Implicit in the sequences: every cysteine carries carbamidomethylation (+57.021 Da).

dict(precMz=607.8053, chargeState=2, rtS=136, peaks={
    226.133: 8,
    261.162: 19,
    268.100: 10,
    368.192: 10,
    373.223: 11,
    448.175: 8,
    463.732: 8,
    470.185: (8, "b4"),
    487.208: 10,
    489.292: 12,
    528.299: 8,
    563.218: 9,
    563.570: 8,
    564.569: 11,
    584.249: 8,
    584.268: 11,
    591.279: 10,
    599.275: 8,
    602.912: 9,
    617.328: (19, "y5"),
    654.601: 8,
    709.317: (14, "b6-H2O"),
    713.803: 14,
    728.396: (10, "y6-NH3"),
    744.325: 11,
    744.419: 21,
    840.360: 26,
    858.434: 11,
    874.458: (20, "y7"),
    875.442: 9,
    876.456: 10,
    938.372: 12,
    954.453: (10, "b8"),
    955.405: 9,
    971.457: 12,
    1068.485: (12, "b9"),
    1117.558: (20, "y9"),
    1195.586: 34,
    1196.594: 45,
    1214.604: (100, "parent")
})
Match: PDQEKENLNK
Probability: 0.99
PTMs: none
Monoisotopic mass: 1213.5939 Da
Matched intensity: 35%
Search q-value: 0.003
Measured neutral mass: 1213.596 Da
Peptide ends: one end was not made by the enzyme
Order not fixed by the main ion series: D2-Q3, E6-L8

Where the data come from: Digestion: trypsin. Measured on timsTOF Pro.